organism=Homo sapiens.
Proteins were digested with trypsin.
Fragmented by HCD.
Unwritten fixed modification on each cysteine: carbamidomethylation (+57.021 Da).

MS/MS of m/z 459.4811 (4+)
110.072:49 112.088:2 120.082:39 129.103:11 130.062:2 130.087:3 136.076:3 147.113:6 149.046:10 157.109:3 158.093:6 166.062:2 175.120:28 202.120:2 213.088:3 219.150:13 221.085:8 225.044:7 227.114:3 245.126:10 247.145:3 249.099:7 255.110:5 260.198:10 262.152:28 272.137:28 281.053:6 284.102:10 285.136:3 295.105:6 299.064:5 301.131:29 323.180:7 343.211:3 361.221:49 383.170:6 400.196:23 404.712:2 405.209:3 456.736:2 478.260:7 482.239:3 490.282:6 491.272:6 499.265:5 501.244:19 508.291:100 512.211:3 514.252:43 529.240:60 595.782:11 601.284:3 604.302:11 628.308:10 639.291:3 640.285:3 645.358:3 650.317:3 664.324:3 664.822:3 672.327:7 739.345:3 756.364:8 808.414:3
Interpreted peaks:
y1: 175.120
y2: 262.152
y3: 361.221
y4: 508.291
y5^2: 323.180
y6: 808.414
y6^2: 404.712
y10^2: 604.302
b2: 272.137
b3: 400.196
b4: 529.240
b5: 628.308
b7: 756.364
b8^2: 456.736
b9^2: 514.252
b10^2: 595.782
y1-18: 157.109
y1-17: 158.093
y2-17: 245.126
y3-18: 343.211
y4-18: 490.282
b2-17: 255.110
b3-17: 383.170
b4-17: 512.211
b7-17: 739.345
a4: 501.244
FV-28 internal: 219.150
FV internal: 247.145
HF internal: 285.136
YH internal: 301.131
immonium H: 110.072
immonium R-17: 112.088
immonium F: 120.082
immonium Y: 136.076
Potential peptides:
1. RDQEVAGRDYHFVSR, 0.99
Chemical formula: C78H119N27O25; Error: +4.5 ppm; Protein match: Protein PALS1 (PALS1, Q8N3R9); Position in protein: 519-533